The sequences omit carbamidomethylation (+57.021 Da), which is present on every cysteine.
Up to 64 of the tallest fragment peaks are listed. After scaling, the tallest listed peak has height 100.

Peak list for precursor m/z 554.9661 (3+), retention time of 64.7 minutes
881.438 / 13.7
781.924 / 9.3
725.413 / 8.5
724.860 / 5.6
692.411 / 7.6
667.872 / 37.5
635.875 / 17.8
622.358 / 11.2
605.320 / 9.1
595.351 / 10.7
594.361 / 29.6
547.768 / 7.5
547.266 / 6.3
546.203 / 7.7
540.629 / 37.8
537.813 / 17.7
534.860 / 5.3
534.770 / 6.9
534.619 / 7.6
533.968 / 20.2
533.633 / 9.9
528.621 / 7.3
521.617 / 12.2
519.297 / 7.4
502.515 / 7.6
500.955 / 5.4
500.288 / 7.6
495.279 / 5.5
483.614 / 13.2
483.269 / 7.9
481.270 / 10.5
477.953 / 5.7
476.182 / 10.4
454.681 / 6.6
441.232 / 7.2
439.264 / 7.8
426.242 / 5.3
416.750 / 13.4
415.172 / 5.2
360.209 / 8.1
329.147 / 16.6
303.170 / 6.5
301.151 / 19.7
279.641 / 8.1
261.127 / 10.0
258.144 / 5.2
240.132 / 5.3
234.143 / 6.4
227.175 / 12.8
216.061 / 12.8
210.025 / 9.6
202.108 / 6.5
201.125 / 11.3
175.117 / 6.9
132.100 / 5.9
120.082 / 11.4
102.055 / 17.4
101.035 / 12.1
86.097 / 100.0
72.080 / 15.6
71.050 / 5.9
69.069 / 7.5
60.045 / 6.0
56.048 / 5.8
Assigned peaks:
* 86.097 = L/I immonium
* 101.035 = b1
* 102.055 = E immonium
* 175.117 = y1
* 216.061 = b2
* 227.175 = int. LL
* 261.127 = int. IM(+15.99)
* 301.151 = a3
* 329.147 = b3
* 360.209 = y6^2
* 416.750 = y7^2
* 426.242 = y4
* 476.182 = b4
* 481.270 = y8^2
* 533.633 = precursor-CH4SO^3
* 537.813 = y9^2
* 594.361 = y10^2
* 635.875 = y11-CH4SO^2
* 667.872 = y11^2
* 781.924 = y13^2
Shortlist:
  (+43.01)-GDIM(+15.99)LLEIHRPGPR (confidence 85%)
Calculated monoisotopic mass: 1661.8672 Da | Error: +5.6 ppm | Cleavages seen: 10 of 13 | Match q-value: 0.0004

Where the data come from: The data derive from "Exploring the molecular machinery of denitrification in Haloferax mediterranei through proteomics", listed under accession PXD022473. The sample derives from Haloferax mediterranei ATCC 33500. Sample conditions: strain: R-4 (ATCC 33500); material: membrane fraction (detergent micelles); genotype: wild type; treatment: anaerobic with 50 mM nitrate (denitrifying); time: 6 days anaerobic incubation; medium: 20% salt water with 0.5% yeast extract; extract: Triton X-100 solubilised membrane proteins; method: reversed-phase peptide LC, positive ESI QTOF, Auto MS/MS. The peptides result from digestion with trypsin. For these spectra the fragmentation method was CID.